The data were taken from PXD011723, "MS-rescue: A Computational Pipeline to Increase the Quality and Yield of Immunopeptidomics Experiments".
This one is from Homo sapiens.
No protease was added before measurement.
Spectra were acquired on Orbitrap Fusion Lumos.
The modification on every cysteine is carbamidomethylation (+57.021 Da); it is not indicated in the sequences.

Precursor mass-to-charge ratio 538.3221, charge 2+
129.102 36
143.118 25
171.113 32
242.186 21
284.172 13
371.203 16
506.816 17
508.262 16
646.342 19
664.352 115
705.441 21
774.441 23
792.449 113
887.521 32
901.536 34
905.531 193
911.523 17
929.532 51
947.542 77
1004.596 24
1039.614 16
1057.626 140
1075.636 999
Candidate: AVLKGVHSHK (very high)
Mods: none
Elemental formula: C48H82N16O12
Calculated mass: 1074.6298 Da
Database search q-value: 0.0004
Protein: Large ribosomal subunit protein uL23 (RPL23A, P62750)
Residues: 27-36
Protein's organism: Homo sapiens
Precursor neutral mass: 1074.630 Da
Order not shown by the fragments: G5-V6
Matched peaks: 129.102: y1-H2O, 143.118: a2, 171.113: b2, 284.172: y2, 371.203: y3, 508.262: y4, 646.342: y6-H2O, 664.352: y6, 705.441: b7, 774.441: y7-H2O, 792.449: y7, 887.521: y8-H2O, 901.536: a9, 905.531: y8, 911.523: b9-H2O, 929.532: b9, 1004.596: y9, 1075.636: parent